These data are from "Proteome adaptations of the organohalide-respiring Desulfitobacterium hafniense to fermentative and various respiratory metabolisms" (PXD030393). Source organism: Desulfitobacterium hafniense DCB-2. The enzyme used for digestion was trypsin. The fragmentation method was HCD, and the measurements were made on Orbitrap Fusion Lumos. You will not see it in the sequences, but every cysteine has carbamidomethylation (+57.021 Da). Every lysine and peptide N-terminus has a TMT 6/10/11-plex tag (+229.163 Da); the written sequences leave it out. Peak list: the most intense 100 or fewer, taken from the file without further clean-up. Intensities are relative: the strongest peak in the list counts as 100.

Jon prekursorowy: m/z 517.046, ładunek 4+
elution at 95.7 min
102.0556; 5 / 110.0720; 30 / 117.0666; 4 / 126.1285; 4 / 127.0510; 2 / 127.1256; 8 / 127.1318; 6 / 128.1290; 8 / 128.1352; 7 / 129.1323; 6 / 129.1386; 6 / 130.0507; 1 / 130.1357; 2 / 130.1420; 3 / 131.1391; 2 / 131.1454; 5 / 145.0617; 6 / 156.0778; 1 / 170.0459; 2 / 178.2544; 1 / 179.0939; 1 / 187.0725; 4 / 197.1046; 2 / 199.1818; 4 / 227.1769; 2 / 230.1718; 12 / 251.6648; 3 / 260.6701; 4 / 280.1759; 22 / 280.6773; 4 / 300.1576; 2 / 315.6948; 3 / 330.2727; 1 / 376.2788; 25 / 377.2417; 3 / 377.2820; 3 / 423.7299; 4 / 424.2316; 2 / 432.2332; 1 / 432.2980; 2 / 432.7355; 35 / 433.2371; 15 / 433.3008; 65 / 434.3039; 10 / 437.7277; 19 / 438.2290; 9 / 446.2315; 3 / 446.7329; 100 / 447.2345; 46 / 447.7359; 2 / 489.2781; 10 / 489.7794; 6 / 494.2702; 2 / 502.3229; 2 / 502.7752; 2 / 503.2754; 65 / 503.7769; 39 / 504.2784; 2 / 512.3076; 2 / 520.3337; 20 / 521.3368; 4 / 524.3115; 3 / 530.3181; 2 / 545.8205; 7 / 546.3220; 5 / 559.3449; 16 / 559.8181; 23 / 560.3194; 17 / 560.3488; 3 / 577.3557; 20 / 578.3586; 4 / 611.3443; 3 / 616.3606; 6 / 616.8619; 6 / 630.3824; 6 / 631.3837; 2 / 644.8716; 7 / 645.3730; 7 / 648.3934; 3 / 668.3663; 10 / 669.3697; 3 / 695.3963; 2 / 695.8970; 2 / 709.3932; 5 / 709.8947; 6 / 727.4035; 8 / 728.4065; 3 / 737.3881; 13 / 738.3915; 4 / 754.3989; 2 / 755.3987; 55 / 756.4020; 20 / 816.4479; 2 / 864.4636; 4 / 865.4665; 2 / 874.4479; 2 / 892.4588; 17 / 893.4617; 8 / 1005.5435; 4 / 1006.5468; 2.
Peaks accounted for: 446.7329 b6++ | 503.2754 b7++ | 433.3008 y2 | 755.3987 b5 | 447.2345 b6++ isotope | 503.7769 b7++ isotope | 110.0720 H immonium | 376.2788 y1 | 559.8181 b8++ | 280.1759 y4-H2O++ | 577.3557 y4 | 756.4020 b5 isotope | 520.3337 y3 | 437.7277 b6-H2O++ | 892.4588 b6 | 560.3194 b8++ isotope | 559.3449 y4-H2O | 737.3881 b5-H2O | 230.1718 intact tag | 668.3663 b4 | 434.3039 y2 isotope | 438.2290 b6-H2O++ isotope | 727.4035 a5 | 127.1256 reporter ion | 128.1290 reporter ion | 893.4617 b6 isotope | 644.8716 b10++ | 645.3730 b10++ isotope | 128.1352 reporter ion | 145.0617 int. SG | 129.1323 reporter ion | 127.1318 reporter ion | 616.3606 b9++ | 129.1386 reporter ion | 709.8947 b11++ isotope | 616.8619 b9++ isotope | 630.3824 y5-H2O | 131.1454 reporter ion | 102.0556 E immonium | 709.3932 b11++ | 260.6701 y3++ | 578.3586 y4 isotope | 117.0666 int. SG-CO | 864.4636 a6 | 126.1285 reporter ion | 738.3915 b5-H2O isotope | 280.6773 y4-H2O++ isotope | 1005.5435 b7 | 199.1818 int. LI-CO | 187.0725 int. GE | 521.3368 y3 isotope | 377.2820 y1 isotope | 130.1420 reporter ion | 377.2417 b1 | 524.3115 b2 | 648.3934 y5 | 560.3488 y4-H2O isotope | 611.3443 b3 | 728.4065 a5 isotope | 251.6648 y3-H2O++ | 315.6948 y5-H2O++ | 669.3697 b4 isotope | 130.1357 reporter ion | 227.1769 int. LI | 1006.5468 b7 isotope | 447.7359 b6++ 2nd isotope | 131.1391 reporter ion | 494.2702 b7-H2O++ | 504.2784 b7++ 2nd isotope | 502.3229 y3-H2O | 874.4479 b6-H2O | 816.4479 y7-H2O | 127.0510 int. SG-H2O | 300.1576 int. LGE | 631.3837 y5-H2O isotope | 865.4665 a6 isotope
What it could be:
1. FFSGSHLILGEAGSGK: very high
Bonds covered: 15 of 15
From protein: Uncharacterized protein (Dhaf_0837, B8FX14)
Organism: Desulfitobacterium hafniense
Observed mass: 2064.155 Da
Order not fixed by the main ion series: none